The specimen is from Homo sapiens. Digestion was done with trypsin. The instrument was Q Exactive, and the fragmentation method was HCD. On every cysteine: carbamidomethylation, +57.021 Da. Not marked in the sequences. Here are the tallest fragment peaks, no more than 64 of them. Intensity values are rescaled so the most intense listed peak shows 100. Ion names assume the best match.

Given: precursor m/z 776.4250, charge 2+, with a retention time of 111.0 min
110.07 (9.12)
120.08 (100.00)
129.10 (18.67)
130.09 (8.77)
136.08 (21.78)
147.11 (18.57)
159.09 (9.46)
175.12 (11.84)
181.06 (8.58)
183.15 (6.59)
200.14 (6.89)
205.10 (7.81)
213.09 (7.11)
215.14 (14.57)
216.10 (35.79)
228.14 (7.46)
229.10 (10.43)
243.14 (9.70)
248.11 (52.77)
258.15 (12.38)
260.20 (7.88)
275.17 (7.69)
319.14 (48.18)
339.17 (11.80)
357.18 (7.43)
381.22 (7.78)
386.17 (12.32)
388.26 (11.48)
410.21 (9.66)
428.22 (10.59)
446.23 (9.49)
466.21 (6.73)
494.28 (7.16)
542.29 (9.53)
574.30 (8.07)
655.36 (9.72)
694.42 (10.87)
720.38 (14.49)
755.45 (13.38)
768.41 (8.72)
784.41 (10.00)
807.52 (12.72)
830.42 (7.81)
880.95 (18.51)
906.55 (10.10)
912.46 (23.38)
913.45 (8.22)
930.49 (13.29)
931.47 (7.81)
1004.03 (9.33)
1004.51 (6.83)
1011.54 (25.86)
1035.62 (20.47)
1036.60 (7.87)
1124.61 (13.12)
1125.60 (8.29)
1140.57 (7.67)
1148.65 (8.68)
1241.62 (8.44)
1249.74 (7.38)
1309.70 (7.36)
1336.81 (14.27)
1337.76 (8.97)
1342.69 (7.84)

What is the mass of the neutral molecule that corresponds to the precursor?
That works out to 1550.835 Da: (m/z − 1.00728) × 2.

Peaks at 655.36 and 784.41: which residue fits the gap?
The two peaks differ by 129.05; this matches glutamate (E), residue mass 129.04.

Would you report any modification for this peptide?
Modifications to report: none.

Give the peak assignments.
y1 +R at 175.12, y5 at 655.36, y6 +E at 784.41, y7 +Q at 912.46, y8 +V at 1011.54, y9 +L at 1124.61, y11 +NA at 1309.70, b2 +EI at 243.14, b3 +N at 357.18, b4 +A at 428.22, b3-H2O at 339.17, b4-H2O at 410.21, a2 at 215.14, immonium F at 120.08, immonium Y at 136.08

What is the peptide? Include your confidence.
EINALVQELGFYR
Confidence: secure

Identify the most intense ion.
m/z 120.08 corresponds to immonium F, i.e. the immonium ion of phenylalanine.